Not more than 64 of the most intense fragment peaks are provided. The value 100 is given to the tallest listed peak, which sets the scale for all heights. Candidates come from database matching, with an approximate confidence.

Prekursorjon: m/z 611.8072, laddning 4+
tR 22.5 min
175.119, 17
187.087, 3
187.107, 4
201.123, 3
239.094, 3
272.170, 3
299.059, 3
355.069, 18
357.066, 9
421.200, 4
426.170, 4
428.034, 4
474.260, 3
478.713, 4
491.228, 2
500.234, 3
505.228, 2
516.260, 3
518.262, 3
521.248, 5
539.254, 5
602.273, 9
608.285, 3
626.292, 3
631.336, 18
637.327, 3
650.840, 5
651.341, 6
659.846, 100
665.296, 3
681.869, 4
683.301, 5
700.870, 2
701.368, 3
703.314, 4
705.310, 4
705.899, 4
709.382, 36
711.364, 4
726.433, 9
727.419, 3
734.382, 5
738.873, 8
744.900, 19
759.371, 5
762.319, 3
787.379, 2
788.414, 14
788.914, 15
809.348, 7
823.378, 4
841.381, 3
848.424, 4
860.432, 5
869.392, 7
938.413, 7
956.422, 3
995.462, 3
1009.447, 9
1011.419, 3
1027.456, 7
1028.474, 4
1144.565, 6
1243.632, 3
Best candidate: SNHSISGWSAVGGTVRNPYALDR, probability 99%
Mods: none; Chemical formula: C105H162N34O34; Calculated monoisotopic mass: 2443.1993 Da; Precursor error: +0.2 ppm; Cleavages seen: 14 of 22; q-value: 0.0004; Protein match: Enantioselective peptide amidase (CCNA_02558, A0A0H3C9E2); Position in protein: 166-188; Taxon: Caulobacter vibrioides
Matched peaks: y1+ at 175.12; int(SI) at 201.12; b4+ at 426.17; y4+ at 474.26; b9++ at 478.71; b10-H2O++ at 505.23; b5-H2O+ at 521.25; b5+ at 539.25; b6-H2O+ at 608.29; b6+ at 626.29; y11++ at 631.34; y5+ at 637.33; y12-H2O++ at 650.84; y12-NH3++ at 651.34; y12++ at 659.85; b7-H2O+ at 665.30; b7+ at 683.30; y13-NH3++ at 700.87; y13-NH3++ 13C at 701.37; y13++ at 709.38; y6+ at 734.38; y14++ at 744.90; y15++ at 788.41; y15++ 13C at 788.91; y7+ at 848.42; b8+ at 869.39; b9-H2O+ at 938.41; b9+ at 956.42; b10-H2O+ at 1009.45; b10+ at 1027.46

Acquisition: The origin of the sample is Caulobacter vibrioides NA1000. The peptides come from proteins digested with trypsin. The spectra come from Q Exactive, and fragmentation was by HCD.